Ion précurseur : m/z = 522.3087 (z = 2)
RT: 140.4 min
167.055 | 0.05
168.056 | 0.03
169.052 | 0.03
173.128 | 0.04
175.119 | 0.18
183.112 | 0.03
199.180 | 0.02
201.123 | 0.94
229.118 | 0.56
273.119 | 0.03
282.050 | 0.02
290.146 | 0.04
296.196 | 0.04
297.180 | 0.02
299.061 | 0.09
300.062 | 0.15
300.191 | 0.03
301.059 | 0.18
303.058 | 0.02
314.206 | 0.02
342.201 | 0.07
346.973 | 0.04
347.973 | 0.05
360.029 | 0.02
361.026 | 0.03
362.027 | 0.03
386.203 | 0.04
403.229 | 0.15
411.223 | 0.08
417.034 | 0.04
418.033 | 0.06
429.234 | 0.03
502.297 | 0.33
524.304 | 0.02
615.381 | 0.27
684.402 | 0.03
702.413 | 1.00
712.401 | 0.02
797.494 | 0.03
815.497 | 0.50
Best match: DLLSLVLDR (confidence 0.99)
Formula: C46H82N12O15 | From protein: Argininosuccinate synthase (argG, O67213)
Interpreted peaks: 702.41 is y6, 201.12 is a2, 229.12 is b2, 815.50 is y7, 502.30 is y4, 615.38 is y5, 175.12 is y1, 403.23 is y3, 411.22 is b4-H2O, 342.20 is b3, 290.15 is y2, 386.20 is y3-NH3, 429.23 is b4, 273.12 is y2-NH3, 797.49 is y7-H2O, 684.40 is y6-H2O, 300.19 is internal SLV, 524.30 is b5-H2O, 314.21 is a3

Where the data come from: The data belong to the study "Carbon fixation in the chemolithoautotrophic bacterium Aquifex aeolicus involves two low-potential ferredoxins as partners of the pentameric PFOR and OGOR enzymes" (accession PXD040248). The biological source of the sample is Aquifex aeolicus. Sample conditions: strain: VF5; material: cells; medium: SME mineral medium with H2/CO2 and thiosulfate; time: late exponential phase; extract: soluble fraction. Protease: trypsin. Note that the data were acquired on Q Exactive with HCD fragmentation.